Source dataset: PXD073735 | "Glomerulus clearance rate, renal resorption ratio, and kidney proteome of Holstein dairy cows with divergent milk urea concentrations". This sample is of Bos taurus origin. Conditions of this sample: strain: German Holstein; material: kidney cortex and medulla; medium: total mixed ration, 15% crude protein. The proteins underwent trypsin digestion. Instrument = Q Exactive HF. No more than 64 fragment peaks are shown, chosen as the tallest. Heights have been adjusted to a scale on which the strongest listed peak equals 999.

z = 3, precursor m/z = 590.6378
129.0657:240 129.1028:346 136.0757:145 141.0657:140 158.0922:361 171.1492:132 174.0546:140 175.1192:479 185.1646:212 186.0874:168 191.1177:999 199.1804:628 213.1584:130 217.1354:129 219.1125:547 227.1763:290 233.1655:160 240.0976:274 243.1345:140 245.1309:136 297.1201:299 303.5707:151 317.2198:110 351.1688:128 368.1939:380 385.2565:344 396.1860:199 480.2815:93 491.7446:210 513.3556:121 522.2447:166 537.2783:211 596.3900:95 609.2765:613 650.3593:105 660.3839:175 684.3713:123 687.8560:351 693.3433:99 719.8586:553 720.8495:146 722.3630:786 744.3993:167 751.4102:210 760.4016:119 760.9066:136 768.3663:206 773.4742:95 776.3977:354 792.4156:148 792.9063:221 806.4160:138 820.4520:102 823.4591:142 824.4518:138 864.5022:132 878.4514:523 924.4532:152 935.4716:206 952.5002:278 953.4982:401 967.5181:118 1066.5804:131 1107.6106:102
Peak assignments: 158.0922 = y1-NH3, 175.1192 = y1, 191.1177 = a2, 219.1125 = b2, 385.2565 = y3, 513.3556 = y4, 596.3900 = y5-CH4SO, 660.3839 = y5, 693.3433 = b11(2+), 719.8586 = y11(2+), 773.4742 = y6, 776.3977 = y12(2+)
Shortlist:
- AFIGW[+31.9898]NEFIM[+15.9949]KPIR	likely, 80%
- another sequence or form	unlikely, 20%
Precursor neutral mass: 1768.892 Da